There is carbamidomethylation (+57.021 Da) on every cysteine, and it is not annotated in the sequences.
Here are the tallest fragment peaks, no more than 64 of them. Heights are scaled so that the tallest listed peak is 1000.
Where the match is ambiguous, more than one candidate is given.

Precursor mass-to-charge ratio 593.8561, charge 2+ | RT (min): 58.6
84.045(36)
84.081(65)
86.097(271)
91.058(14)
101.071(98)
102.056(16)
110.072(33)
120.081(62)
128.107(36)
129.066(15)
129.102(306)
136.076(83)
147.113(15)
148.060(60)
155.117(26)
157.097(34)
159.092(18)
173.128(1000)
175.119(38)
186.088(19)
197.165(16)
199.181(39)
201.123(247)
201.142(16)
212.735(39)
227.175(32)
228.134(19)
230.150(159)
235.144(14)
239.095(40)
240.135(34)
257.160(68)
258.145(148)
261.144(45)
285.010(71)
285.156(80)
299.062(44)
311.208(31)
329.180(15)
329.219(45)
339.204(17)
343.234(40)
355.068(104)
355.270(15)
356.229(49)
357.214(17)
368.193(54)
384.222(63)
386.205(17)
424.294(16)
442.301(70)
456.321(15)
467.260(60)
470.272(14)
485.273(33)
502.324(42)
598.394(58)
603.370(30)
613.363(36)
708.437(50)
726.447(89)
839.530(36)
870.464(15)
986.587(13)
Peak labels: 173.128 [a2]; 129.102 [int VG-CO]; 86.097 [imm. L/I]; 201.123 [b2]; 230.150 [a3]; 258.145 [b3]; 101.071 [int GA-CO]; 285.156 [int VGAG]; 442.301 [int VTKI]; 84.081 [imm. K-NH3]; 467.260 [b6-H2O]; 148.060 [y1]; 368.193 [b5-H2O]; 329.219 [int VTK]; 261.144 [y2]; 502.324 [y4]; 343.234 [int TKI]; 199.181 [int IL-CO]; 84.045 [imm. E-H2O]; 157.097 [int VG]; 240.135 [b3-H2O]; 485.273 [b6]; 227.175 [int IL]; 311.208 [int VTK-H2O]; 603.370 [y5]; 186.088 [int GAG]; 228.134 [int VGA]; 386.205 [b5]; 357.214 [int GVVT]; 102.056 [imm. E]; 129.066 [int GA]; 456.321 [int TKIL]; 329.180 [b4]; 355.270 [int KIL]; 986.587 [y10]
Best match: TVGAGVVTKILE (prob. 50%); or TVGAGVVTKIIE (prob. 50%)
Mass alone cannot separate the I and L versions.
Precursor neutral mass: 1185.698 Da

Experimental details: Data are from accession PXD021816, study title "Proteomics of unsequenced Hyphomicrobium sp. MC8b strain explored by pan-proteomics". Material from Hyphomicrobium sp. MC8b was analysed. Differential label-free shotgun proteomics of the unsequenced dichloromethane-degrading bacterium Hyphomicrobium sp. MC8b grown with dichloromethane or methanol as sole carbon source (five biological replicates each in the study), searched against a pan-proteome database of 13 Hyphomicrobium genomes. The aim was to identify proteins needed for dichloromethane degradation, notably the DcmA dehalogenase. The digest was prepared with trypsin. The spectra were recorded on Q Exactive HF.